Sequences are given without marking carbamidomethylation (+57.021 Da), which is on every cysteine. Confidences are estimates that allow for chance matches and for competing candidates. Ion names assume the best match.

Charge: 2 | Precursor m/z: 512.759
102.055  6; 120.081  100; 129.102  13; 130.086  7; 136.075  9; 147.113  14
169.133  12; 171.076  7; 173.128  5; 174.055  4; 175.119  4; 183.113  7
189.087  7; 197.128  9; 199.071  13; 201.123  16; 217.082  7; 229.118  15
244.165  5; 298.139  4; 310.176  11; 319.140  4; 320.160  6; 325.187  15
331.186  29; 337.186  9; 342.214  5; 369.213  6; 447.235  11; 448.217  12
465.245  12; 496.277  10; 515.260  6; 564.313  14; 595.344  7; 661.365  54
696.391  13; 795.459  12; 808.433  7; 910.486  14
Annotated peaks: 147.113 (y1 +K) | 337.186 (y2 +W(kyn)) | 465.245 (y3 +Q) | 564.313 (y4 +V) | 661.365 (y5 +P) | 331.186 (y5^2) | 808.433 (y6 +F) | 217.082 (b2 +ES) | 129.102 (y1-H2O) | 130.086 (y1-NH3) | 320.160 (y2-NH3) | 447.235 (y3-H2O) | 448.217 (y3-NH3) | 199.071 (b2-H2O) | 102.055 (a1) | 189.087 (a2) | 169.133 (internal PV-CO) | 197.128 (internal PV) | 319.140 (internal QW(kyn)) | 325.187 (internal PVQ) | 515.260 (internal PVQW(kyn)) | 120.081 (imm F)
Best candidate: ESFPVQW(kyn)K
Confidence: probable, 90%
Other possibilities: -
Chemical formula: C48H69N11O14
Calculated mass: 1023.5025 Da
Share of listed intensity explained: 70%
Bonds covered: 6 of 7
Residues whose order the peaks leave open: E1-S2

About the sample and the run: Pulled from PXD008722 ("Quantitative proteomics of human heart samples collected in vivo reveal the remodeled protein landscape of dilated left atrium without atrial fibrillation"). The sample was obtained from Homo sapiens. Sample conditions: material: right atrium biopsy; clinical group: mitral valve regurgitation; fraction: 3. For digestion, trypsin was used. Peptides were fragmented with HCD and the spectra were recorded on Q Exactive.